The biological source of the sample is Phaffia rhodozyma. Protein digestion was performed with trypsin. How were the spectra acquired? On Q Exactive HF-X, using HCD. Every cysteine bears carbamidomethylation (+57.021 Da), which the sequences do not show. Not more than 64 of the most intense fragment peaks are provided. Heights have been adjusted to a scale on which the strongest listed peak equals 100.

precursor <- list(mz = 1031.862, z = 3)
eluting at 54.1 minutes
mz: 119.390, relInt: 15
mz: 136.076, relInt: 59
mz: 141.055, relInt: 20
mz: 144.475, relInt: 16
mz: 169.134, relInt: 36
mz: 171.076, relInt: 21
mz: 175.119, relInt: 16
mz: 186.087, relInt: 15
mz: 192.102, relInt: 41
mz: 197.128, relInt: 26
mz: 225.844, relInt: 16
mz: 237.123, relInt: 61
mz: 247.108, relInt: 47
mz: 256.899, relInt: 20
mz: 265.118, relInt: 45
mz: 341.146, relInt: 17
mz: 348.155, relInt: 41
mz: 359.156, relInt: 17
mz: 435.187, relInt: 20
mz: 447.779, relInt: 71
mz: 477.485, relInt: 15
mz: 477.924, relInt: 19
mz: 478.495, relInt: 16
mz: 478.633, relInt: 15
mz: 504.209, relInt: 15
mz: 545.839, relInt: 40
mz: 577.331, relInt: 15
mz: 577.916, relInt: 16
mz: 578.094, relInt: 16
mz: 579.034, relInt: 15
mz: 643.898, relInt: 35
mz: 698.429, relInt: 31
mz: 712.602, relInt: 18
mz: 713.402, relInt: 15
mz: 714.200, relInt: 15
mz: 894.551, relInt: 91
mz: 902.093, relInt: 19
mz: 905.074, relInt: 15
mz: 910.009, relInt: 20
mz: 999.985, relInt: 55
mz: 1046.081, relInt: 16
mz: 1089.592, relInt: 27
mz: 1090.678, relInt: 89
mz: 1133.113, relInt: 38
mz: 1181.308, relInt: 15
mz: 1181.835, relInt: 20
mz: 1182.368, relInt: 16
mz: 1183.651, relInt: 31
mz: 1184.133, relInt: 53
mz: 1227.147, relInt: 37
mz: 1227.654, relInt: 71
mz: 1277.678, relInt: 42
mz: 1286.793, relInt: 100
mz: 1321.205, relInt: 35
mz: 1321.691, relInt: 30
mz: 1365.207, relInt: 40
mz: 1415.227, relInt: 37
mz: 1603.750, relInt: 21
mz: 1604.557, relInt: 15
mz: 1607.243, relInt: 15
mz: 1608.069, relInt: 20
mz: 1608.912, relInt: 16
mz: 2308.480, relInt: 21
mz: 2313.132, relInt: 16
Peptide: YTTSSTSTSSSSVSSGQTAPVPVPVAQRPVK
Chance of being right: 90%
Calculated mass: 3092.5626 Da | Share of listed intensity explained: 57% | Bonds covered: 11 of 30 | Protein: ornithine carbamoyltransferase (A0A0F7SHH6) | Location: 28-58 | Species: Phaffia rhodozyma | Observed mass: 3092.564 Da | Stretches of unproven order: Y1-T2, T3-S4, S7-T8, S11-A19, P20-V21, P22-V23, P24-V25, A26-K31
Explained peaks: 136.076 (Imm-Y); 169.134 (int(PV-CO)); 186.087 (int(GQ)); 197.128 (int(PV)); 237.123 (a2); 247.108 (b2-H2O); 265.118 (b2); 348.155 (b3-H2O); 435.187 (b4-H2O); 447.779 (y8++); 545.839 (y10++); 643.898 (y12++); 698.429 (y6); 894.551 (y8); 1046.081 (y21++); 1089.592 (y22++); 1090.678 (y10); 1133.113 (y23++); 1227.147 (y25++); 1227.654 (y25++ 13C); 1277.678 (y26++); 1286.793 (y12); 1321.205 (y27++); 1415.227 (y29++)